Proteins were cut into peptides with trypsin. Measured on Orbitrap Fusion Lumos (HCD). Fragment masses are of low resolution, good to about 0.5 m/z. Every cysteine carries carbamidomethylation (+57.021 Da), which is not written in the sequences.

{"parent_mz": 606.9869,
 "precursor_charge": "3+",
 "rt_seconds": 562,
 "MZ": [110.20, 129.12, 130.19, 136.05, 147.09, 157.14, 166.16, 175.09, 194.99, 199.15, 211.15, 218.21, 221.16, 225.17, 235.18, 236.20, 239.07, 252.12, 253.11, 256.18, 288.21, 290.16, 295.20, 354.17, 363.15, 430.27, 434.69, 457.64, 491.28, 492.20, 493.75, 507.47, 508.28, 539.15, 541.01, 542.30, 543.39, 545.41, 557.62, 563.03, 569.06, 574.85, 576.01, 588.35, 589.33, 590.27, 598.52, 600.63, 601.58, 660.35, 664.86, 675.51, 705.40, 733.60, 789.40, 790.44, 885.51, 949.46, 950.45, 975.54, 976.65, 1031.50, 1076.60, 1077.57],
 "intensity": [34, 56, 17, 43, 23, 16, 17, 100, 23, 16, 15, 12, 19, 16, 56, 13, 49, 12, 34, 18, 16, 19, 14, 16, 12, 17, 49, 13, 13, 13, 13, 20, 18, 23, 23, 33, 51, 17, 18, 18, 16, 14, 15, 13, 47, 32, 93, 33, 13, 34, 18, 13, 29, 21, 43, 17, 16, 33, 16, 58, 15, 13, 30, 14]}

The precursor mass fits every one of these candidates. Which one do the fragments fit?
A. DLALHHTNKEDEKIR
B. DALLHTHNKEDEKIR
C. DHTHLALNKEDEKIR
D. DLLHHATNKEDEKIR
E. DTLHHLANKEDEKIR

Option: C; peptide: DHTHLALNKEDEKIR.

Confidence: confident
Annotated peaks: 175.09: y1, 789.40: y6, 110.20: imm. H, 660.35: y5, 253.11: b2, 733.60: y12^2, 664.86: y11^2, 790.44: y6 iso1, 545.41: y4, 225.17: a2, 354.17: b3, 157.14: y1-H2O, 288.21: y2, 675.51: b6, 1031.50: y8, 491.28: b4